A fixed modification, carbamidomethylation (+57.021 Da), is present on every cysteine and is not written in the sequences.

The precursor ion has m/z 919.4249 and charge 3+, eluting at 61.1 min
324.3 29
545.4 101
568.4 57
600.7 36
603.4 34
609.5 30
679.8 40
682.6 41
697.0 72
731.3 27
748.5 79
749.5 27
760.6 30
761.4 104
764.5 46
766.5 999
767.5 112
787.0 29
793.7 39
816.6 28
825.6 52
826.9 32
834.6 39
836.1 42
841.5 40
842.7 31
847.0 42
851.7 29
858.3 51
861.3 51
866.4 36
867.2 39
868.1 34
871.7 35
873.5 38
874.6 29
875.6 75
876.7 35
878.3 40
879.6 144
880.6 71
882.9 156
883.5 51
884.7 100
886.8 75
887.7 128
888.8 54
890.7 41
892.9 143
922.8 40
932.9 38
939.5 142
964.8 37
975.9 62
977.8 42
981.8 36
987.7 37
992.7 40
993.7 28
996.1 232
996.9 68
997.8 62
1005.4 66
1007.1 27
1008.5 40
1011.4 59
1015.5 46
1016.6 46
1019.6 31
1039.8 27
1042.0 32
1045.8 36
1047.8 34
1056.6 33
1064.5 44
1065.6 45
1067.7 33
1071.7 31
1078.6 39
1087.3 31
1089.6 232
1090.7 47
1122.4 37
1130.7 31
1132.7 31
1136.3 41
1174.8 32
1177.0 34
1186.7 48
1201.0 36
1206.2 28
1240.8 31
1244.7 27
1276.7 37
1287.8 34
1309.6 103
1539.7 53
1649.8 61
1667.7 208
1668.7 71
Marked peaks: y6 = 568.4; y8 = 766.5; y9 = 879.6; y10 = 992.7; y11 = 1089.6; y11 2+ = 545.4; b7 = 764.5; b10 = 1065.6; b12 = 1309.6; b14 = 1539.7; b15 = 1667.7; b16 2+ = 882.9; b17 2+ = 939.5; b18 2+ = 996.1; y8-H2O = 748.5; b14-H2O 2+ = 761.4; y8-H2O isotope = 749.5; y8 isotope = 767.5; y9 isotope = 880.6; y10 isotope = 993.7; y11 isotope = 1090.7; b15 isotope = 1668.7
Putative peptide: FPEEGGFGDEDETEQPLLPTPGAAPR, high, 90%
Formula: C121H178N30O44; Precursor error: -3.1 ppm; Matched intensity: 48%; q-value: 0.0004; Precursor neutral mass: 2755.253 Da; Order not shown by the fragments: F1-F7, G8-E10, D11-E12, T13-E14, P19-T20, P21-R26

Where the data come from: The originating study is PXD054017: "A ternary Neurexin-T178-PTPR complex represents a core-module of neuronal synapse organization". The study's record names Mus musculus and Rattus norvegicus. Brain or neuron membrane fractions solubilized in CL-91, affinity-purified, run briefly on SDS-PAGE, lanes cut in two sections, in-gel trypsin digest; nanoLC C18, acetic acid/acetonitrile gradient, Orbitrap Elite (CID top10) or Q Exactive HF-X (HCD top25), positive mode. The sample: material: brain membrane fraction; genotype: NRX3 knockout; treatment: affinity purification with anti-NRX3; method: Orbitrap Elite, CID top10. The enzyme used for digestion was trypsin. Method used for fragmentation: CID. The fragment scans are low resolution (about ±0.5 m/z).